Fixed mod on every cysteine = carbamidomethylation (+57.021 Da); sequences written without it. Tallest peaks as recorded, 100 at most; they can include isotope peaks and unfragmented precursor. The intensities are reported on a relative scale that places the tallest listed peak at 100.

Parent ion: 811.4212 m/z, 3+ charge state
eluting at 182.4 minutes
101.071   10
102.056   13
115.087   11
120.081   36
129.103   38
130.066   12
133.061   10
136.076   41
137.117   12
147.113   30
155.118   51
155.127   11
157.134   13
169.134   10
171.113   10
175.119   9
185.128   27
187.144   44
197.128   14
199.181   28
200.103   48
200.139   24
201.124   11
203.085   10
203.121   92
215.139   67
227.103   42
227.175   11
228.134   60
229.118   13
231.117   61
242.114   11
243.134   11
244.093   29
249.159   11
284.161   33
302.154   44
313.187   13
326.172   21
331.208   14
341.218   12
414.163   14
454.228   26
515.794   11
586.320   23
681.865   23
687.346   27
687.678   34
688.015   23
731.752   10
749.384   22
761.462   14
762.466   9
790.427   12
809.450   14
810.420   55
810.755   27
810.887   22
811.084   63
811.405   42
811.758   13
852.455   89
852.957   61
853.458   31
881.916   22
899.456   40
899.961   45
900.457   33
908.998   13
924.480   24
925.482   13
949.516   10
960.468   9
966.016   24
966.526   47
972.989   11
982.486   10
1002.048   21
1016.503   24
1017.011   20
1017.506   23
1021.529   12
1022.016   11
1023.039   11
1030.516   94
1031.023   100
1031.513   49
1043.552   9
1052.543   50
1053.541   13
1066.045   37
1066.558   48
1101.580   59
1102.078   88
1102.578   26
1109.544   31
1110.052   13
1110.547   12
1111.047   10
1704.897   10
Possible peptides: {"VMAAENIPENPLKYLYPNIDK": 0.90}
Precursor mass error: -1.6 ppm
Backbone bonds with an ion: 8 of 20
From protein: Signal transducer and activator of transcription 1-alpha/beta (STAT1, P42224)
Residues: 653-673
Precursor neutral mass: 2431.242 Da
Order not shown by the fragments: V1-M2, A4-E5, P8-L15, P17-D20
Assigned peaks:
- E immonium, 102.056
- y1-H2O, 129.103
- Y immonium, 136.076
- y1, 147.113
- a2, 203.121
- b2, 231.117
- b3, 302.154
- int(ENIP), 454.228
- y5, 586.320
- y6, 749.384
- y14++, 852.455
- y14++ iso1, 852.957
- y14++ iso2, 853.458
- y15++, 908.998
- y16++, 966.016
- y16++ iso1, 966.526
- y17-H2O++, 1021.529
- y19++, 1101.580
- y19++ iso1, 1102.078
- y19++ iso2, 1102.578

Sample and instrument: Sample: Homo sapiens. SILAC-labelled rho0 and 143B.TK- cells mixed; proteome analysed unfractionated or pH-fractionated; peptides fractionated and TiO2-enriched for phosphopeptides; ubiquitin remnant enrichment; shotgun LC-MS/MS on Q Exactive. Sample conditions: material: cells; strain: 143B.TK- and its rho0 derivative (mixed); method: SILAC labelling, Q Exactive; silac mix: rho0 cells versus parental 143B.TK- cells. The digestion used trypsin. These are HCD spectra.